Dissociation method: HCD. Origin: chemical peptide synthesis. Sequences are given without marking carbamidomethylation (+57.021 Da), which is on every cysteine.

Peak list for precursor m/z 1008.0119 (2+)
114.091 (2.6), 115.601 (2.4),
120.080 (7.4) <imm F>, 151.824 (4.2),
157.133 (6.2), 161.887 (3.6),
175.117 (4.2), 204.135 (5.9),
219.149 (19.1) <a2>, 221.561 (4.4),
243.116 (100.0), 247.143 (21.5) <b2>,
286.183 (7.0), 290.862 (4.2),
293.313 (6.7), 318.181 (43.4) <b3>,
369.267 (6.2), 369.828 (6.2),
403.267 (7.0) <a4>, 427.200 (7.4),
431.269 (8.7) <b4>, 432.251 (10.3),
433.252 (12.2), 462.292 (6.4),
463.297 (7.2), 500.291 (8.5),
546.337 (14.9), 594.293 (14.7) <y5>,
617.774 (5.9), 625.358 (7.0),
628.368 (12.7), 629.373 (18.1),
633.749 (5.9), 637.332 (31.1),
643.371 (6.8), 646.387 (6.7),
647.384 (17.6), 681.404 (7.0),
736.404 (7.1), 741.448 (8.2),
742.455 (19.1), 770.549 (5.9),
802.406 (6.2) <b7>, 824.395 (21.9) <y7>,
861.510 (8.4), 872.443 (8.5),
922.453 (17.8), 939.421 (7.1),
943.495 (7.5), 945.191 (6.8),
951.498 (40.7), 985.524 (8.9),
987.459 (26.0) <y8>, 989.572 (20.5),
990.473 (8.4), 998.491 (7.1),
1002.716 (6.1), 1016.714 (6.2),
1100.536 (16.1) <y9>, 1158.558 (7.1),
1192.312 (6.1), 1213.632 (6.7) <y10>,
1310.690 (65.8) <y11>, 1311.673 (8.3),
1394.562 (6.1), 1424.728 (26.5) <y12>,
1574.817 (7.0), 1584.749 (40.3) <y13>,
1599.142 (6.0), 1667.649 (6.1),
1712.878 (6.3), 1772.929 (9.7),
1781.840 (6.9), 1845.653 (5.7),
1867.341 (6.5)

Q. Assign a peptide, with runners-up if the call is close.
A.
* FVAICNPLLYMVTMSQK, 99%

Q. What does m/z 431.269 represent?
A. m/z 431.269: b4, the first 4 residues (FVAI), charge 1+.